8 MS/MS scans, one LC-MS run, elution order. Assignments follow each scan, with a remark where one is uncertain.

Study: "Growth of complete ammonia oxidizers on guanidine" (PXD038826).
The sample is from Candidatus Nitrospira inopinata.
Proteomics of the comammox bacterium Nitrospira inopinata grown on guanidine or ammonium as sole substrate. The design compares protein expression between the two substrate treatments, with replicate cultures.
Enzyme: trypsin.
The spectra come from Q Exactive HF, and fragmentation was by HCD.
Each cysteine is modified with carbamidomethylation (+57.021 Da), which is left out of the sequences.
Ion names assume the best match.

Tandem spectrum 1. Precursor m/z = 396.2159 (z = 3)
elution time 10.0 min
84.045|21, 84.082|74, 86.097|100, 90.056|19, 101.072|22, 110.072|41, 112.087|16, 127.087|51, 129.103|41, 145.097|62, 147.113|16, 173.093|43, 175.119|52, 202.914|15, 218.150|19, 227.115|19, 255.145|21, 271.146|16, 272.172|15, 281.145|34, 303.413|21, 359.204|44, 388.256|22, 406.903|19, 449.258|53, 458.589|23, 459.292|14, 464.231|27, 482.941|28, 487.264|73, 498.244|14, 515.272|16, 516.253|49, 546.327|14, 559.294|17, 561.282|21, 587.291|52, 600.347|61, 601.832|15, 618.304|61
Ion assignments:
immonium Q-NH3 84.045
immonium L/I 86.097
immonium Q 101.072
immonium R-NH3 112.087
y(1) 175.119
b(2)-NH3 227.115
y(2)-NH3 255.145
y(2) 272.172
y(3) 359.204
y(4) 487.264
b(5)-H2O 498.244
b(5) 516.253
a(6) 559.294
b(6) 587.291
y(5) 600.347
Rank 1: SRGNTALQSPR [0.99]

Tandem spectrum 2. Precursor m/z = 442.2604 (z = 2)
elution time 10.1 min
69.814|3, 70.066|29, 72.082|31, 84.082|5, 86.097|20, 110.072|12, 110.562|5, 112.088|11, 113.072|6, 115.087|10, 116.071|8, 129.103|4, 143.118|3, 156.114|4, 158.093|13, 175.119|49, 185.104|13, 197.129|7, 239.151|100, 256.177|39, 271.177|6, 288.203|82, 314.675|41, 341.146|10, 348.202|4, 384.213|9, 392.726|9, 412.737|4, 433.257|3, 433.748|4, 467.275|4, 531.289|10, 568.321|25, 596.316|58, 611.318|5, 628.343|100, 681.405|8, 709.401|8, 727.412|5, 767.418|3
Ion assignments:
immonium P 70.066
immonium V 72.082
immonium L/I 86.097
immonium R-NH3 112.088
y(1)-NH3 158.093
y(1) 175.119
b(2)-NH3 239.151
b(2) 256.177
y(2)-NH3 271.177
y(2) 288.203
y(6)++ 314.675
internal PGGE 341.146
y(7)-NH3++ 384.213
y(7)++ 392.726
prec-H2O++ 433.257
prec-NH3++ 433.748
b(5) 467.275
y(5) 531.289
a(6) 568.321
b(6) 596.316
y(6)-NH3 611.318
y(6) 628.343
a(7) 681.405
b(7) 709.401
y(7)-NH3 767.418
Rank 1: VRPGGELR [0.99]

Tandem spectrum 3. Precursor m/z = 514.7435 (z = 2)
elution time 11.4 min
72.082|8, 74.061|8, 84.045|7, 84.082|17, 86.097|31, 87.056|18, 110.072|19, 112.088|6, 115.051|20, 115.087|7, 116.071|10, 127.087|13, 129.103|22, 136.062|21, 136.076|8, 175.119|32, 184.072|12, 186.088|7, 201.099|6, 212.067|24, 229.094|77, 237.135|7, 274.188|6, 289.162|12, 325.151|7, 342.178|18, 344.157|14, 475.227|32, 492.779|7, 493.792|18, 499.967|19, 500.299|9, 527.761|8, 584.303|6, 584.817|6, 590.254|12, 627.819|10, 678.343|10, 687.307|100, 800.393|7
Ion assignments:
immonium E-H2O 84.045
immonium L/I 86.097
a(1) 87.056
immonium R-NH3 112.088
y(1) 175.119
a(2) 201.099
b(2)-NH3 212.067
b(2) 229.094
y(2) 289.162
b(3)-NH3 325.151
b(3) 342.178
y(6)++ 344.157
y(4) 475.227
y(5) 590.254
y(6) 687.307
y(7) 800.393
Rank 1: NNLPDGENR [0.99]

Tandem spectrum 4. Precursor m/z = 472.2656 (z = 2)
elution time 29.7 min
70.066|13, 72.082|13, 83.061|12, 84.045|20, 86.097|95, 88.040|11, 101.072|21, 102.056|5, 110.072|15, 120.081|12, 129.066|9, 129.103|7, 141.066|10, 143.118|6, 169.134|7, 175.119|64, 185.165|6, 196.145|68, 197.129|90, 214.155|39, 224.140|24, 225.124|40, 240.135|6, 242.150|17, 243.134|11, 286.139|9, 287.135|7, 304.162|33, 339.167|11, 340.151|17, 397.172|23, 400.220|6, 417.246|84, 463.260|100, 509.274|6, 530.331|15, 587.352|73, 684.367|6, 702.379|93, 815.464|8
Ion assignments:
immonium E-H2O 84.045
immonium L/I 86.097
immonium D 88.040
a(1) 101.072
immonium E 102.056
y(1) 175.119
a(2) 214.155
b(2)-H2O 224.140
b(2)-NH3 225.124
b(2) 242.150
internal LE 243.134
internal LDG 286.139
y(2)-NH3 287.135
y(2) 304.162
b(3)-H2O 339.167
b(3)-NH3 340.151
b(4)-NH3 397.172
y(3)-NH3 400.220
y(3) 417.246
prec-H2O++ 463.260
b(5)-H2O 509.274
y(4) 530.331
y(5) 587.352
y(6)-H2O 684.367
y(6) 702.379
y(7) 815.464
Rank 1: QLDGLLER [0.99]

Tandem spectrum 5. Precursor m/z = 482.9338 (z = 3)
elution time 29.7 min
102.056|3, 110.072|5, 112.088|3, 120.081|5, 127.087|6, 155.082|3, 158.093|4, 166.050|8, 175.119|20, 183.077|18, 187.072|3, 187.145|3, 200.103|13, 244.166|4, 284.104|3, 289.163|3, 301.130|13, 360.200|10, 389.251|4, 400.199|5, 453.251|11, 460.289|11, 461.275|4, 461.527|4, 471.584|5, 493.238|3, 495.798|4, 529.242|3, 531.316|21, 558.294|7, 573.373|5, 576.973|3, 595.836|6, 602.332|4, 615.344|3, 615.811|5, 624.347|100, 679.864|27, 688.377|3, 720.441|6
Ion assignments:
immonium E 102.056
immonium R-NH3 112.088
immonium F 120.081
y(1)-NH3 158.093
y(1) 175.119
b(2)-NH3 183.077
internal GE 187.072
b(2) 200.103
y(3) 389.251
y(4) 460.289
y(8)++ 495.798
y(9)++ 531.316
y(5) 573.373
y(10)++ 595.836
y(11)-H2O++ 615.344
y(11)++ 624.347
y(12)-NH3++ 679.864
y(12)++ 688.377
y(6) 720.441
Rank 1: AQGEANRFLATLR [0.99]

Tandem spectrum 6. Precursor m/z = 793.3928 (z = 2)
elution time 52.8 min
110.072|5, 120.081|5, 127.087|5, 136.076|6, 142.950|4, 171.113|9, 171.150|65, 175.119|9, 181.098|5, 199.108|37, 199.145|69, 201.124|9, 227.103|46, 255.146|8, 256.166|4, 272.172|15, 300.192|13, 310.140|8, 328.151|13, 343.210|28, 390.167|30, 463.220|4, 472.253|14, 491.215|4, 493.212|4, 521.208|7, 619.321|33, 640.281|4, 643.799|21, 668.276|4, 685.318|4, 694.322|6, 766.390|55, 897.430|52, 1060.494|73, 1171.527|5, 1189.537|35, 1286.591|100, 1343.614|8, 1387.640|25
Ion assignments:
immonium F 120.081
immonium Y 136.076
internal TP-CO 171.113
a(2) 171.150
y(1) 175.119
internal TP-H2O 181.098
internal TP 199.108
b(2) 199.145
internal VT 201.124
internal PE 227.103
y(2)-NH3 255.146
y(2) 272.172
b(3) 300.192
internal TPE-H2O 310.140
internal TPE 328.151
y(3) 343.210
internal PEY 390.167
y(4) 472.253
internal TPEY 491.215
internal PEYM 521.208
y(5) 619.321
y(10)++ 643.799
internal PEYMF 668.276
y(11)-H2O++ 685.318
y(11)++ 694.322
y(6) 766.390
y(7) 897.430
y(8) 1060.494
y(9)-H2O 1171.527
y(9) 1189.537
y(10) 1286.591
y(11) 1387.640
Rank 1: VVTPEYMFFEAPR [0.99]

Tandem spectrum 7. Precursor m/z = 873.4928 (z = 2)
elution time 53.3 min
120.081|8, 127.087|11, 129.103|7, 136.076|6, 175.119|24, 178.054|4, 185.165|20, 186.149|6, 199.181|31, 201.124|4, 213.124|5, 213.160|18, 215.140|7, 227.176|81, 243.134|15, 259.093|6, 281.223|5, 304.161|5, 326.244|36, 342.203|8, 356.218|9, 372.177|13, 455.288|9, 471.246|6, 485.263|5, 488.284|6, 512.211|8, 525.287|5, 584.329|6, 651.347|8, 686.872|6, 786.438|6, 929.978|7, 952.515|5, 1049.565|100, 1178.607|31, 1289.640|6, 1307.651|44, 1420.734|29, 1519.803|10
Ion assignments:
immonium Y 136.076
y(1) 175.119
internal LV-CO 185.165
a(2) 199.181
internal LV 213.160
internal TL 215.140
b(2) 227.176
internal IE 243.134
internal EE 259.093
y(2) 304.161
b(3) 326.244
internal VIE 342.203
internal IEE 372.177
internal LVIE 455.288
internal VIEE 471.246
y(4) 488.284
y(9)++ 525.287
y(5) 651.347
y(8) 952.515
y(9) 1049.565
y(10) 1178.607
y(11)-H2O 1289.640
y(11) 1307.651
y(12) 1420.734
y(13) 1519.803
Rank 1: ILVIEEPSTLYAIER [0.99]

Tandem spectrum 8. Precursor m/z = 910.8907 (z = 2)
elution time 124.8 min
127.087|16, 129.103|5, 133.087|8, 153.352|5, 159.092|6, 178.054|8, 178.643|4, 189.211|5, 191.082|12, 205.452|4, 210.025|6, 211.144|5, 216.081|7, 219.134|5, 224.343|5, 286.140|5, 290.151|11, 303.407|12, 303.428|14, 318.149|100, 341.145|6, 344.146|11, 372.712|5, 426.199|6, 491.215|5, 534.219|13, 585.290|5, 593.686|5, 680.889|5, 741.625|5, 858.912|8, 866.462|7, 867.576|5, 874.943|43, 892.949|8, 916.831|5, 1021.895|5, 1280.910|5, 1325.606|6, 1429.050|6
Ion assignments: -
Rank 1: no peptide assigned